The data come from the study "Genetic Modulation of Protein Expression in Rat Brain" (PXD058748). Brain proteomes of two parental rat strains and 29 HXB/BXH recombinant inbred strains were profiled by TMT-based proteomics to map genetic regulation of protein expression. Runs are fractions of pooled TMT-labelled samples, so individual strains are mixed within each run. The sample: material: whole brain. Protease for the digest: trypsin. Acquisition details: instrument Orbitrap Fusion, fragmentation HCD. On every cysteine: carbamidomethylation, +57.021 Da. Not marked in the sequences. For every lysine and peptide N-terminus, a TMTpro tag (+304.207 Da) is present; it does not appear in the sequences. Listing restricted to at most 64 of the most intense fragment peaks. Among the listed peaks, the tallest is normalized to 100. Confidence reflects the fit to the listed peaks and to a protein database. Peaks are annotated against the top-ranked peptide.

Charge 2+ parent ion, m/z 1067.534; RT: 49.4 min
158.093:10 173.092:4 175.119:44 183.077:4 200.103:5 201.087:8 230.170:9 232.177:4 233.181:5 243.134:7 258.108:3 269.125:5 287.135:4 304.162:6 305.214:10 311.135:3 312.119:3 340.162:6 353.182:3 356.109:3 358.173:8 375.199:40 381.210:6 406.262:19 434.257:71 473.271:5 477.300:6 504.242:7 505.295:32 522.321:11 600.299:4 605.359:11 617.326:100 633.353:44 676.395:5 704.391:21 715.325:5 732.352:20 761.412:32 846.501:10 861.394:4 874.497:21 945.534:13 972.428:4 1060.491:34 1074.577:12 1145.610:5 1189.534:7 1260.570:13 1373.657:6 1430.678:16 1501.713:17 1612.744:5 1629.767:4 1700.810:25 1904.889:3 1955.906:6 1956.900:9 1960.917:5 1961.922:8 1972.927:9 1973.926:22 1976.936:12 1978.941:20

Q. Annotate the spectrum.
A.
m/z 617.326: y5
m/z 434.257: b1
m/z 633.353: b3
m/z 175.119: y1
m/z 375.199: y3
m/z 1060.491: y9
m/z 505.295: b2
m/z 761.412: b5
m/z 1700.810: y16
m/z 874.497: b6
m/z 704.391: b4
m/z 732.352: y6
m/z 406.262: a1
m/z 1501.713: y14
m/z 1430.678: y13
m/z 1260.570: y11
m/z 945.534: b7
m/z 1074.577: b8
m/z 605.359: a3
m/z 846.501: a6
m/z 305.214: cleaved tag
m/z 158.093: y1-NH3
m/z 201.087: AE internal
m/z 358.173: y3-NH3
m/z 504.242: y4
m/z 243.134: LE internal
m/z 1189.534: y10
m/z 1373.657: y12
m/z 477.300: a2
m/z 304.162: y2
m/z 715.325: y6-NH3
m/z 200.103: AQ internal
m/z 676.395: a4
m/z 1145.610: b9
m/z 1612.744: y15-NH3
m/z 183.077: AE-H2O internal
m/z 1629.767: y15
m/z 972.428: y8-NH3
m/z 861.394: y7
m/z 287.135: y2-NH3
m/z 173.092: AE-CO internal
m/z 600.299: y5-NH3
m/z 258.108: QE internal

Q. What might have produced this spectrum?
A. EAQAGLAEAQEDLEAER, secure

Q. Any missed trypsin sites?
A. No.

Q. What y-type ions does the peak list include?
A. y1, y2, y3, y4, y5, y6, y7, y9, y10, y11, y12, y13, y14, y15 and y16.